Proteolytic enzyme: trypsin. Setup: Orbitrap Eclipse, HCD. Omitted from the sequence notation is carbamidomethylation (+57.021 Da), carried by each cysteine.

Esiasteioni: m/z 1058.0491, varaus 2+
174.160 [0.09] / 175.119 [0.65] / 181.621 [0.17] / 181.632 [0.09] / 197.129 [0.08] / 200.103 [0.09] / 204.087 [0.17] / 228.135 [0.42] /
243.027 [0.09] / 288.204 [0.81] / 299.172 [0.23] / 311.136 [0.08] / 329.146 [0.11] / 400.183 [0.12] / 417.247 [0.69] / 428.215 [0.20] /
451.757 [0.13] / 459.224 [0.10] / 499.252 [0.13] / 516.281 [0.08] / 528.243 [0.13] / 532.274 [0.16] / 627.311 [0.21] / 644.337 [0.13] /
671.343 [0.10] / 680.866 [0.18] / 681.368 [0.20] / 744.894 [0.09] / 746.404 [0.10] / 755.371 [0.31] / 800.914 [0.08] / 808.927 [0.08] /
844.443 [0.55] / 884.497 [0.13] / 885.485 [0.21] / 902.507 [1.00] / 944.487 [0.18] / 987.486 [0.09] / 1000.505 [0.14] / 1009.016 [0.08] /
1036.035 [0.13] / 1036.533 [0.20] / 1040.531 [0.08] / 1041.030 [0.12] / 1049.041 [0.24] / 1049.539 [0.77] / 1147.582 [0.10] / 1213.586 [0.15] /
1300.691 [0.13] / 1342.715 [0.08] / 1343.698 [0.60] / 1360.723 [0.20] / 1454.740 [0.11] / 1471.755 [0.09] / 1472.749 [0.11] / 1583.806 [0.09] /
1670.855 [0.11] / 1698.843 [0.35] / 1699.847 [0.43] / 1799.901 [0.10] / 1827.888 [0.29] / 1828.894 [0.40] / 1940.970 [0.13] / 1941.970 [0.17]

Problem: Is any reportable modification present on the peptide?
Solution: No, none to report.

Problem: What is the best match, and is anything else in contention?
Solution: VQAEAQQPVFDTLRDELR, probability 99%

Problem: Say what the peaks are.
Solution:
y1 175.119
y2 288.204
y3 417.247
y4 532.274
y7 902.507
y11 1360.723
y11^2 680.866
y12^2 744.894
y13^2 808.927
y14^2 844.443
y16^2 944.487
b2 228.135
b3 299.172
b4 428.215
b5 499.252
b6 627.311
b7 755.371
b11 1213.586
b15 1698.843
b16 1827.888
b17 1940.970
y5-NH3 671.343
y7-H2O 884.497
y7-NH3 885.485
y8-NH3 1000.505
y9-NH3 1147.582
y11-H2O 1342.715
y11-NH3 1343.698
y12-NH3 1471.755
y14-NH3 1670.855
y15-NH3 1799.901
prec-H2O^2 1049.041
prec-NH3^2 1049.539
PV internal 197.129
QA internal 200.103
QAE-H2O internal 311.136
QAE internal 329.146
QAEA internal 400.183
PVFD internal 459.224
y11^2+i 681.368
y12-NH3+i 1472.749
b15+i 1699.847
b16+i 1828.894
b17+i 1941.970

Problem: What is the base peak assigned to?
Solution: Peak m/z 902.507 -> y7: the last 7 residues (TLRDELR), charge 1+.

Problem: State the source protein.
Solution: Plectin (LOC113834516, A0A8C2MMF7), residues 1282 to 1299.

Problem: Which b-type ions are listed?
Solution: b2, b3, b4, b5, b6, b7, b11, b15, b16 and b17.

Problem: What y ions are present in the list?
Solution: y1, y2, y3, y4, y7, y11, y12, y13, y14 and y16.